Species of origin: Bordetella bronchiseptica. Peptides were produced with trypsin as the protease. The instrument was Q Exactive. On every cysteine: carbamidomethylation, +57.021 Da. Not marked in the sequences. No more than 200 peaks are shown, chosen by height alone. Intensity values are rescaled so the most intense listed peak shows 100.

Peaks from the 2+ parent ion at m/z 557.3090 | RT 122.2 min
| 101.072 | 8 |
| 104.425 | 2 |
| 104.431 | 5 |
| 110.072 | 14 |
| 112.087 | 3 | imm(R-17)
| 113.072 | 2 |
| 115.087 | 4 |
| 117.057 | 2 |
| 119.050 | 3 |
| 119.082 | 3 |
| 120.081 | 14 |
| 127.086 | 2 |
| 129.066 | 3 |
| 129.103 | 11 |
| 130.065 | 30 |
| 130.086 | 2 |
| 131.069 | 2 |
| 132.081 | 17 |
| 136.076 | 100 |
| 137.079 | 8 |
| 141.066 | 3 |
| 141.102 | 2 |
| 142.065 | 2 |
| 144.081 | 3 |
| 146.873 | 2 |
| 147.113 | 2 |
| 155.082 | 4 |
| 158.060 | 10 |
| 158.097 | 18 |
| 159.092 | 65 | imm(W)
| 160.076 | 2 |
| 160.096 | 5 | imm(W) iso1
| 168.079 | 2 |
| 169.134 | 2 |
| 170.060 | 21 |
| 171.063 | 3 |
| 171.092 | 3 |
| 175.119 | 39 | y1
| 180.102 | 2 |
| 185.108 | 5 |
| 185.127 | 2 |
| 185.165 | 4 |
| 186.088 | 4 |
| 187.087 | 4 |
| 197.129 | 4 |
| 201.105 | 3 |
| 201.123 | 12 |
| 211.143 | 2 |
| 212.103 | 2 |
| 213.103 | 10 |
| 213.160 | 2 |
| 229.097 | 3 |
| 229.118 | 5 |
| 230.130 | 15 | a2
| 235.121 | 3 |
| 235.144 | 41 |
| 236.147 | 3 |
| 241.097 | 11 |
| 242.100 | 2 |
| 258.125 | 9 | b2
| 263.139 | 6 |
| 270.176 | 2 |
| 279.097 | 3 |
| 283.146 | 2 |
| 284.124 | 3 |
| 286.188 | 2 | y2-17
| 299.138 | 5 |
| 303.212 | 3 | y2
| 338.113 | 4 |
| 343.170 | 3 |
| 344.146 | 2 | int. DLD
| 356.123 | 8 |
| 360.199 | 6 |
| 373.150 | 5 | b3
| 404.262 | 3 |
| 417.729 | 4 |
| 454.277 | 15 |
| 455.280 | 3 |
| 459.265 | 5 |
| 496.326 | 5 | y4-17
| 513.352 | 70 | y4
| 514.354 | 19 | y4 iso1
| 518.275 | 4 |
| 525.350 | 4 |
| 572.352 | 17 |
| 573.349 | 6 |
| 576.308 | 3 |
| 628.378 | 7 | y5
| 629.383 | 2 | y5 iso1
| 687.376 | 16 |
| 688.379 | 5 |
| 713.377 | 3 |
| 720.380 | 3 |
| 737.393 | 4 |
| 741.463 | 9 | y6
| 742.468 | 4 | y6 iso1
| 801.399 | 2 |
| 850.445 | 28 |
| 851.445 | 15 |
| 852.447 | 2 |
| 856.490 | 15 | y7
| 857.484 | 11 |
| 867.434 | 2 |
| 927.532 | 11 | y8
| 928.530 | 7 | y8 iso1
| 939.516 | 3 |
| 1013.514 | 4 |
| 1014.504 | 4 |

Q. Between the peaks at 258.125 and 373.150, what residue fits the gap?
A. The separation is 115.025, consistent with aspartate (D) at residue mass 115.027.

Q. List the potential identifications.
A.
1. WADLDPLKR 99%
Probable co-eluting peptide: VYYDLVNAR (2+, m/z 556.79): 263.14 (b2); 360.20 (y3); 459.27 (y4); 572.35 (y5); 687.38 (y6); 850.45 (y7)